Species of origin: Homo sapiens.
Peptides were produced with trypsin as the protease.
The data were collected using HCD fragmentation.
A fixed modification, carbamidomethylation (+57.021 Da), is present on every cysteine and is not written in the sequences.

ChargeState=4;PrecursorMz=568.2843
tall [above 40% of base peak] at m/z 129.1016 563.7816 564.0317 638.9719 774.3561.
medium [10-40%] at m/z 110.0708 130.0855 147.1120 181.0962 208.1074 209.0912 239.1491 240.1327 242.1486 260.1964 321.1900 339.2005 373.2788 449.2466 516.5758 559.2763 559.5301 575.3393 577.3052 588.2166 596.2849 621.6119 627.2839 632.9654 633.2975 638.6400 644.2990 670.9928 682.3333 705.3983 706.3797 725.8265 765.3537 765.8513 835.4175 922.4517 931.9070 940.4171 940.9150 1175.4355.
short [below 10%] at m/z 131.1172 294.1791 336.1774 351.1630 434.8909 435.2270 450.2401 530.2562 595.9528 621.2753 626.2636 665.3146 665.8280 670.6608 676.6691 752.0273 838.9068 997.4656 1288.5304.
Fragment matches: y(1) +K = 147.11 | y(2) +L = 260.20 | y(3) +L = 373.28 | y(5) +SD = 575.34 | y(6) +M = 706.38 | y(7) +E = 835.42 | y(8) +S = 922.45 | y(9) 2+ +H = 530.26 | y(11) 2+ +NN = 644.30 | y(12) 2+ +Y = 725.83 | y(13) 2+ +P = 774.36 | y(13) 3+ = 516.58 | y(14) 3+ +K = 559.28 | y(17) 3+ +LQQ = 682.33 | b(3) +QPL = 339.20 | b(16) 3+ = 633.30 | b(17) 3+ +L = 670.99 | y(1)-H2O = 129.10 | y(1)-NH3 = 130.09 | y(13)-H2O 2+ = 765.35 | y(13)-NH3 2+ = 765.85 | b(2)-H2O = 208.11 | b(2)-NH3 = 209.09 | b(3)-H2O = 321.19 | b(4)-H2O = 449.25 | b(4)-NH3 = 450.24 | b(5)-H2O = 577.31 | b(6)-H2O = 705.40 | b(11)-H2O 2+ = 665.83 | b(16)-H2O 2+ = 940.42 | b(16)-NH3 2+ = 940.92 | b(17)-NH3 2+ = 997.47 | p-H2O 4+ = 563.78 | p-NH3 4+ = 564.03 | internal LQ = 242.15 | internal PYNNH = 626.26 | Imm-H = 110.07
First choice: QPLQQKPYNNHSEMSDLLK - 0.99
Mods: none | Chemical formula: C98H156N28O32S | Theoretical neutral mass: 2269.1161 Da | Matched intensity: 71% | Cleavages seen: 14 of 18 | Protein match: m7GpppN-mRNA hydrolase (DCP2, Q8IU60) | Taxon: Homo sapiens | Observed mass: 2269.108 Da | Residues the ladder does not order: Q1-P2, S15-D16